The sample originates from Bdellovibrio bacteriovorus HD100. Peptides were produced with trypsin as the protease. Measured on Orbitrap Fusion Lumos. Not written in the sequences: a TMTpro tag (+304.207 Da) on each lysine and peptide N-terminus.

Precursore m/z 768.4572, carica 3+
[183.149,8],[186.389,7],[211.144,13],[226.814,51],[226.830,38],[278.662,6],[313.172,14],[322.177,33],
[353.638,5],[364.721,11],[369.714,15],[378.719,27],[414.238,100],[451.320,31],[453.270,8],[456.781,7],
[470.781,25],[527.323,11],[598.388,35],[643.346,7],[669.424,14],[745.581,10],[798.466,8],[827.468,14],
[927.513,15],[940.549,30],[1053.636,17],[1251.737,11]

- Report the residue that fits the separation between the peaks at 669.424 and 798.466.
  It works out to 129.042, which fits glutamate (E) (residue mass 129.043).

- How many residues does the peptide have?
  Number of residues: 15.

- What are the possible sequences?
  NHSIALIPLIEEAFK [near certain, 99%]

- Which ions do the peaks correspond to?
  414.24 → b5^2+
598.39 → y2
322.18 → b3^2+
451.32 → y1
940.55 → b6
378.72 → b4^2+
470.78 → b6^2+
1053.64 → b7
369.71 → b4-H2O^2+
927.51 → y5
313.17 → b3-H2O^2+
669.42 → y3
827.47 → b5
211.14 → internal IP
527.32 → b7^2+
798.47 → y4
453.27 → internal PLIE
183.15 → internal IP-CO
643.35 → b3
278.66 → b2^2+